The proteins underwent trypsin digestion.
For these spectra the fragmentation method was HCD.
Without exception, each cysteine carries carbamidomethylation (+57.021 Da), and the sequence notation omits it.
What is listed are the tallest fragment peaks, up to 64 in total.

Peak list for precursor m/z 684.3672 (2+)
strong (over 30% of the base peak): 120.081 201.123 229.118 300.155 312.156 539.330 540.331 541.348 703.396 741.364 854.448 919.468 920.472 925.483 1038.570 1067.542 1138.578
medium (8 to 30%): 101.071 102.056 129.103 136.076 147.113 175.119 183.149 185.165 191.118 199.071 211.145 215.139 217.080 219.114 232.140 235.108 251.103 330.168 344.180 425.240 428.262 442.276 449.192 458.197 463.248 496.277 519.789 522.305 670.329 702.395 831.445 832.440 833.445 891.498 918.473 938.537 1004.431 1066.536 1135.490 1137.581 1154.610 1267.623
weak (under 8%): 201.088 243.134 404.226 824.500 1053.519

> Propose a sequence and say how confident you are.
1) ESIIALAEHAASR	99%

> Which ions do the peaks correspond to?
102.056 is a1; 175.119 is y1; 199.071 is b2-H2O; 217.080 is b2; 312.156 is b3-H2O; 330.168 is b3; 404.226 is y4; 425.240 is b4-H2O; 463.248 is y9++; 496.277 is b5-H2O; 519.789 is y10++; 670.329 is y6; 741.364 is y7; 854.448 is y8; 925.483 is y9; 1038.570 is y10

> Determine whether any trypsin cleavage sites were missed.
No.

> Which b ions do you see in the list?
b2 and b3.

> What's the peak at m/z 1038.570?
m/z 1038.570: y10, the last 10 residues (IALAEHAASR), charge 1+.